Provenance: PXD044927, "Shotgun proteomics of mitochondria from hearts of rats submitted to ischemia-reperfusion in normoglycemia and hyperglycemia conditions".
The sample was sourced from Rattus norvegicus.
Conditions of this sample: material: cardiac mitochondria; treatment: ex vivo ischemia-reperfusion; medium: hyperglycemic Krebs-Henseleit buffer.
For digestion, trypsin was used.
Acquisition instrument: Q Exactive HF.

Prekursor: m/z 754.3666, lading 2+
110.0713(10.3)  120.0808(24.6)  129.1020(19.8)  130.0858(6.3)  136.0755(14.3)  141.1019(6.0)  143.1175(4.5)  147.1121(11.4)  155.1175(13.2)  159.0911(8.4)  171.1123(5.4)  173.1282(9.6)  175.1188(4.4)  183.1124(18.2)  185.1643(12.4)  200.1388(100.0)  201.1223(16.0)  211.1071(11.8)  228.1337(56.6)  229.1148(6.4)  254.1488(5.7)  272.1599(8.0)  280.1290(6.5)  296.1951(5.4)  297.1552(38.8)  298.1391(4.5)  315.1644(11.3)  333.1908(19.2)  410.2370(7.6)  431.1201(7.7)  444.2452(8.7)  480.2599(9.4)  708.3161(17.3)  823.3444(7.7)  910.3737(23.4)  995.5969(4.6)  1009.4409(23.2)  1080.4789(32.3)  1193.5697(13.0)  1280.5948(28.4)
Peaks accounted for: 147.1121 y1 +K | 333.1908 y2 +W | 480.2599 y3 +F | 708.3161 y4 +C[+125.0477] | 823.3444 y5 +D | 910.3737 y6 +S | 1009.4409 y7 +V | 1080.4789 y8 +A | 1193.5697 y9 +L | 1280.5948 y10 +S | 228.1337 b2 +NL | 315.1644 b3 +S | 129.1020 y1-H2O | 130.0858 y1-NH3 | 211.1071 b2-NH3 | 297.1552 b3-H2O | 298.1391 b3-NH3 | 410.2370 b4-H2O | 200.1388 a2 | 143.1175 internal AV-CO | 171.1123 internal AV | 173.1282 internal LS-CO | 183.1124 internal LS-H2O | 201.1223 internal LS | 254.1488 internal SLA-H2O | 272.1599 internal SLA | 431.1201 internal SDC[+125.0477] | 120.0808 imm F | 159.0911 imm W
Proposed peptides:
  NLSLAVSDC[+125.0477]FWK [99%]
Chemical formula: C69H102N16O20S
Matched intensity: 86%
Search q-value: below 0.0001
Source protein: Dynamin-like GTPase OPA1, mitochondrial (Opa1, Q2TA68)
Position in protein: 543-554
Protein's organism: Rattus norvegicus
Precursor neutral mass: 1506.719 Da
Residues the ladder does not order: N1-L2